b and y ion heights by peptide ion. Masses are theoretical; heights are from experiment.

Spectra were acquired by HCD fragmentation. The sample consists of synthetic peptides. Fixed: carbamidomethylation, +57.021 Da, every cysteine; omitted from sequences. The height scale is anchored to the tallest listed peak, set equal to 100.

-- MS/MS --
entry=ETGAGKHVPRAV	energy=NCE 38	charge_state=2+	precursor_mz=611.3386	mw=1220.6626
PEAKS
[189.12,1%] y2
[231.10,3%] b2
[288.12,9%] b3
[339.71,15%] y6^2
[345.22,5%] y3
[403.75,3%] y7^2
[416.18,2%] b5
[432.26,9%] y8^2
[442.28,100%] y4
[467.78,11%] y9^2
[496.29,17%] y10^2
[517.28,3%] b10^2
[541.35,44%] y5
[544.27,4%] b6
[546.82,18%] y11^2
[552.80,11%] b11^2
[678.40,87%] y6
[681.33,2%] b7
[780.40,7%] b8
[806.50,11%] y7
[863.52,28%] y8
[934.56,5%] y9
[991.58,21%] y10

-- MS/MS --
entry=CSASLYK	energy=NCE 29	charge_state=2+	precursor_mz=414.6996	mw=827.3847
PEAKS
[147.11,66%] y1
[248.07,23%] b2
[310.18,100%] y2
[319.11,14%] b3
[406.14,5%] b4
[423.26,22%] y3
[510.29,47%] y4
[581.33,62%] y5
[668.36,46%] y6

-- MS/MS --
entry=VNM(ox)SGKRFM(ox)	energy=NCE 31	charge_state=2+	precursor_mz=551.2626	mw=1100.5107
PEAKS
[166.05,9%] y1
[214.12,36%] b2
[313.12,9%] y2
[361.15,18%] b3
[371.19,6%] y6^2
[444.71,48%] y7^2
[469.22,18%] y3
[501.73,100%] y8^2
[597.32,6%] y4
[654.34,21%] y5
[741.37,42%] y6
[888.41,27%] y7

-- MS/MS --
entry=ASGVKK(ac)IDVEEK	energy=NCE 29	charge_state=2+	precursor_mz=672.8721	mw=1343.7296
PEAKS
[147.11,60%] y1
[159.08,13%] b2
[216.10,19%] b3
[276.16,96%] y2
[315.17,35%] b4
[405.20,26%] y3
[421.24,14%] b8^2
[443.26,9%] b5
[470.78,6%] b9^2
[504.27,100%] y4
[515.79,68%] y8^2
[535.30,8%] b10^2
[565.33,21%] y9^2
[593.84,67%] y10^2
[599.82,5%] b11^2
[613.37,48%] b6
[619.29,46%] y5
[637.35,70%] y11^2
[726.45,40%] b7
[732.38,62%] y6
[841.48,75%] b8
[902.48,100%] y7
[940.55,33%] b9
[1030.58,88%] y8
[1069.59,47%] b10
[1129.65,4%] y9
[1186.67,13%] y10
[1198.63,23%] b11

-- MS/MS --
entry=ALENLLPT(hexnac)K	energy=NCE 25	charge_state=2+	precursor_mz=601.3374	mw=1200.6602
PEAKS
[147.11,12%] y1
[185.13,64%] b2
[314.17,14%] b3
[428.21,18%] b4
[541.30,80%] b5
[548.29,36%] y3
[654.38,100%] b6
[661.38,24%] y4
[774.46,5%] y5
[888.50,17%] y6
[1017.55,22%] y7

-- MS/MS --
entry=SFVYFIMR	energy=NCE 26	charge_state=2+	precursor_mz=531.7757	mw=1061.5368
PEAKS
[175.12,3%] y1
[235.11,70%] b2
[306.16,5%] y2
[334.18,25%] b3
[365.19,1%] y5^2
[414.73,5%] y6^2
[419.24,10%] y3
[497.24,2%] b4
[566.31,42%] y4
[729.38,100%] y5
[828.44,85%] y6

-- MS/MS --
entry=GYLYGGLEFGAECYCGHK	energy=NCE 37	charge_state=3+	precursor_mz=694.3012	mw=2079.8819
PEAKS
[147.11,10%] y1
[221.09,100%] b2
[284.17,15%] y2
[334.18,25%] b3
[341.19,20%] y3
[501.22,28%] y4
[512.70,3%] y8^2
[541.21,4%] y9^2
[614.75,12%] y10^2
[664.29,24%] y5
[824.32,33%] y6
[953.36,35%] y7
[1024.40,22%] y8
[1081.42,74%] y9
[1228.49,53%] y10
[1357.53,18%] y11

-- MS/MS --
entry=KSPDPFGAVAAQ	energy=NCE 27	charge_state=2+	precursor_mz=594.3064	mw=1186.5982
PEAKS
[147.08,100%] y1
[216.13,3%] b2
[218.11,51%] y2
[289.15,16%] y3
[388.22,5%] y4
[400.70,5%] b8^2
[428.21,11%] b4
[450.23,15%] b9^2
[485.75,16%] b10^2
[516.28,2%] y6
[521.27,9%] b11^2
[672.34,5%] b6
[729.36,4%] b7
[760.40,6%] y8
[800.39,19%] b8
[899.46,37%] b9
[970.50,44%] b10
[972.48,4%] y10
[1041.54,48%] b11

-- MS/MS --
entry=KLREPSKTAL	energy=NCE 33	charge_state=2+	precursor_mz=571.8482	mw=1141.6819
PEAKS
[132.10,8%] y1
[203.14,15%] y2
[304.19,9%] y3
[398.29,6%] b3
[420.26,53%] b7^2
[470.78,73%] b8^2
[506.30,100%] b9^2
[527.33,17%] b4
[616.37,8%] y6
[711.41,13%] b6
[839.51,68%] b7
[1014.59,10%] y9

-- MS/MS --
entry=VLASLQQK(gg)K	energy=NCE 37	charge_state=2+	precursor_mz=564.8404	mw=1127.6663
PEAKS
[147.11,7%] y1
[213.16,100%] b2
[284.20,14%] b3
[323.19,2%] y4^2
[379.73,4%] y5^2
[389.25,67%] y2
[423.25,4%] y6^2
[458.76,3%] y7^2
[484.31,1%] b5
[515.31,2%] y8^2
[517.31,29%] y3
[645.37,28%] y4
[740.43,1%] b7
[758.45,25%] y5
[845.48,50%] y6
[916.52,86%] y7
[1029.61,11%] y8

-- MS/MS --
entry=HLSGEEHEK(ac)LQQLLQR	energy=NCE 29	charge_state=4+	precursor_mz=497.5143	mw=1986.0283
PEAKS
[175.12,11%] y1
[208.63,2%] y3^2
[251.15,18%] b2
[303.18,27%] y2
[363.84,2%] b9^3
[395.68,3%] b7^2
[416.26,72%] y3
[444.22,8%] b11^3
[460.20,4%] b8^2
[486.90,4%] b12^3
[524.25,1%] b5
[529.35,40%] y4
[545.25,100%] b9^2
[601.79,57%] b10^2
[653.29,1%] b6
[657.40,20%] y5
[665.82,37%] b11^2
[729.85,20%] b12^2
[786.39,2%] b13^2
[790.35,3%] b7
[919.39,4%] b8
[1089.50,2%] b9

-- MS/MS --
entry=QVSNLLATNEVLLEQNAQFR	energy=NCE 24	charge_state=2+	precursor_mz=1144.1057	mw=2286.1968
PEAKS
[175.12,18%] y1
[228.13,11%] b2
[315.17,14%] b3
[322.19,23%] y2
[429.21,14%] b4
[450.25,22%] y3
[521.28,19%] y4
[542.29,36%] b5
[635.33,33%] y5
[655.38,41%] b6
[726.41,22%] b7
[763.38,58%] y6
[827.46,10%] b8
[892.43,100%] y7
[1005.51,83%] y8
[1030.54,7%] y18^2
[1070.55,13%] b10
[1118.60,91%] y9
[1169.62,26%] b11
[1217.66,36%] y10
[1282.70,20%] b12
[1346.71,26%] y11
[1395.78,17%] b13
[1460.75,47%] y12
[1524.83,6%] b14
[1561.80,64%] y13
[1632.83,87%] y14
[1652.89,4%] b15
[1745.92,34%] y15
[1766.93,3%] b16
[1837.97,4%] b17
[1859.00,3%] y16

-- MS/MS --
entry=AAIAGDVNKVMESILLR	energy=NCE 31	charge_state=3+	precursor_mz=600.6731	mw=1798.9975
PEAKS
[143.08,11%] b2
[175.12,10%] y1
[256.17,30%] b3
[288.20,6%] y2
[327.20,8%] b4
[401.29,12%] y3
[514.37,5%] y4
[544.83,4%] y9^2
[598.32,2%] b7
[601.40,19%] y5
[601.85,9%] y10^2
[651.38,11%] y11^2
[708.90,7%] y12^2
[730.45,22%] y6
[737.41,61%] y13^2
[772.93,100%] y14^2
[829.47,24%] y15^2
[840.46,4%] b9
[861.49,43%] y7
[864.99,4%] y16^2
[939.53,6%] b10
[960.55,30%] y8
[1088.65,7%] y9
[1202.69,7%] y10

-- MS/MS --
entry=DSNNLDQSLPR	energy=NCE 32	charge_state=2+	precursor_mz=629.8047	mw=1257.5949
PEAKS
[175.12,11%] y1
[203.07,9%] b2
[272.17,89%] y2
[317.11,5%] b3
[385.26,17%] y3
[431.15,17%] b4
[472.29,34%] y4
[544.24,13%] b5
[600.35,51%] y5
[659.26,2%] b6
[715.37,100%] y6
[828.46,35%] y7
[942.50,22%] y8
[1056.54,5%] y9